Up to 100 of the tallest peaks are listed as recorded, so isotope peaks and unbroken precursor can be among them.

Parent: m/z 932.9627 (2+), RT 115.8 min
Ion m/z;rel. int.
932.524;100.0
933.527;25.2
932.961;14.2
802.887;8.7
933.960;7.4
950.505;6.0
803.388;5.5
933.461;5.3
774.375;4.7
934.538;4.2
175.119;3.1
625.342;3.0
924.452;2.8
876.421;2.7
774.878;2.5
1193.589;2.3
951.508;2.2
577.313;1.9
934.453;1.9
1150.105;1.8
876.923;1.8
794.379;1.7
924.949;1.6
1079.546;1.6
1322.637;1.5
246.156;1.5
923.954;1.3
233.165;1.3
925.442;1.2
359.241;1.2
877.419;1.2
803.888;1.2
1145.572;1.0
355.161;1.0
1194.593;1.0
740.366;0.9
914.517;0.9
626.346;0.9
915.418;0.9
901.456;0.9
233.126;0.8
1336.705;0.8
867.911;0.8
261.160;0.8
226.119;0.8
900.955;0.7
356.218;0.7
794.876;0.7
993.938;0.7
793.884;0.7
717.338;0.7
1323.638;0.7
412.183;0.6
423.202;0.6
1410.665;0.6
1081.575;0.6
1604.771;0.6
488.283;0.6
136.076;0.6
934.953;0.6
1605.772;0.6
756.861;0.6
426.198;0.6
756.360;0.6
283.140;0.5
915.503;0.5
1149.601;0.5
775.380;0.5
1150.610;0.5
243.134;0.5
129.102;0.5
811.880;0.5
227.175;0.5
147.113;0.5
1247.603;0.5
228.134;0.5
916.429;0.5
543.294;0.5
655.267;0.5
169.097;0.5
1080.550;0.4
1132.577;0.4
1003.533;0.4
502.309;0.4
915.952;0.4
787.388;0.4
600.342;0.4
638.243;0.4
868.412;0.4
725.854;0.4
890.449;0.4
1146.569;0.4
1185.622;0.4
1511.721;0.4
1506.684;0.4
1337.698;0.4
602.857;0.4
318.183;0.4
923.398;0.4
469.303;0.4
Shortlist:
- IFGPQENEPLDHEIAR, probability 0.99
Modified residues: none; Monoisotopic mass: 1863.9115 Da; Error: -0.4 ppm; Matched intensity: 39%; Bond coverage: 14 of 15; Observed mass: 1863.911 Da; Order not fixed by the main ion series: P9-L10
Ions assigned:
| m/z | ion |
|---|---|
| 932.961 | prec(2+) |
| 802.887 | y14(2+) |
| 933.960 | prec(2+) 13C2 |
| 950.505 | y8 |
| 803.388 | y14(2+) 13C |
| 933.461 | prec(2+) 13C |
| 774.375 | y13(2+) |
| 175.119 | y1 |
| 625.342 | y5 |
| 924.452 | prec-NH3(2+) |
| 876.421 | y15(2+) |
| 774.878 | y13(2+) 13C |
| 1193.589 | y10 |
| 951.508 | y8 13C |
| 876.923 | y15(2+) 13C |
| 794.379 | y14-NH3(2+) |
| 924.949 | prec-NH3(2+) 13C |
| 1079.546 | y9 |
| 1322.637 | y11 |
| 246.156 | y2 |
| 923.954 | prec-H2O(2+) |
| 233.165 | a2 |
| 359.241 | y3 |
| 877.419 | y15(2+) 13C2 |
| 803.888 | y14(2+) 13C2 |
| 355.161 | int PQE |
| 1194.593 | y10 13C |
| 740.366 | y6 |
| 626.346 | y5 13C |
| 915.418 | b8 |
| 867.911 | y15-NH3(2+) |
| 261.160 | b2 |
| 226.119 | int PQ |
| 794.876 | y14-NH3(2+) 13C |
| 793.884 | y14-H2O(2+) |
| 717.338 | y12-NH3(2+) |
| 1323.638 | y11 13C |
| 412.183 | int GPQE |
| 1604.771 | y14 |
| 488.283 | y4 |
| 1605.772 | y14 13C |
| 283.140 | int GPQ |
| 775.380 | y13(2+) 13C2 |
| 243.134 | int EI |
| 916.429 | b8 13C |
| 543.294 | b5 |
| 1080.550 | y9 13C |
| 868.412 | y15-NH3(2+) 13C |
| 725.854 | y12(2+) |
| 1506.684 | b13 |
| 318.183 | b3 |

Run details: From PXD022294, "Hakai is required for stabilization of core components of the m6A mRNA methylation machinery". The sample analysed here came from Drosophila melanogaster. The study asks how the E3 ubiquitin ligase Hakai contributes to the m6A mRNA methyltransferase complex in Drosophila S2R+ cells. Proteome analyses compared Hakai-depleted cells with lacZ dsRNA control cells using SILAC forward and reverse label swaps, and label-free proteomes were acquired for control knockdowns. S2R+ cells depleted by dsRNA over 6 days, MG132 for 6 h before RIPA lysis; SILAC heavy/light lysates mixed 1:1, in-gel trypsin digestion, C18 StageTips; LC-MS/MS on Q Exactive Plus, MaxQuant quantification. The sample: strain: S2R+; material: cells; genotype: control knockdown (lacZ dsRNA). Digestion was done with trypsin. Precursors were fragmented using HCD; instrument: Q Exactive Plus.